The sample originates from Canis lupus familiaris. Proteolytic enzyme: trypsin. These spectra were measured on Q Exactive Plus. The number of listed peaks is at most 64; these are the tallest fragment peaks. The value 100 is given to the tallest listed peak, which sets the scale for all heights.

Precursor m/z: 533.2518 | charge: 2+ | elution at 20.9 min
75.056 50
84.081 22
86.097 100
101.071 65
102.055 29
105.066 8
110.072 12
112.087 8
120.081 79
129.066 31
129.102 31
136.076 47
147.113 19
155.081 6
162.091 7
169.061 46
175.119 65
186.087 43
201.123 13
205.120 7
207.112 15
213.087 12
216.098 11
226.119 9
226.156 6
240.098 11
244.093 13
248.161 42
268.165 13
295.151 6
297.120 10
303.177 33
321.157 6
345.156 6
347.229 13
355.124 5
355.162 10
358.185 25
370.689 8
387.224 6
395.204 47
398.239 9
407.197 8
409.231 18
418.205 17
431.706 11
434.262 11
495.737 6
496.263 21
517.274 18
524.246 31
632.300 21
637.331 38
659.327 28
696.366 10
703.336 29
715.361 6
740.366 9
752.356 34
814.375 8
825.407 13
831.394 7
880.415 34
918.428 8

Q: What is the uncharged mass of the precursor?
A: The expression (m/z − 1.00728) × 2 evaluates to 1064.489 Da.

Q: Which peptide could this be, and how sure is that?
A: {"FSQADVDAGR": "99%"}

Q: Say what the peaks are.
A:
101.071,imm. Q
112.087,imm. R-NH3
120.081,imm. F
175.119,y1+
207.112,a2+
244.093,internal DAG
303.177,y3+
345.156,b3-H2O+
407.197,y8-H2O++
418.205,y4+
517.274,y5+
524.246,parent-H2O++
632.300,y6+
703.336,y7+
814.375,y8-NH3+
831.394,y8+
918.428,y9+

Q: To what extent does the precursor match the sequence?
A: Expected m/z 533.2516; deviation +0.3 ppm.

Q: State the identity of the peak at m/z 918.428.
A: For m/z 918.428, the assignment is y9+: the last 9 residues (SQADVDAGR), charge 1+.

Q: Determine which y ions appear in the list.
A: y1, y3, y4, y5, y6, y7, y8 and y9.

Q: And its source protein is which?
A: Laminin G domain-containing protein (A0A8C0Z470), residues 1865 to 1874 (shared; other genes: 2).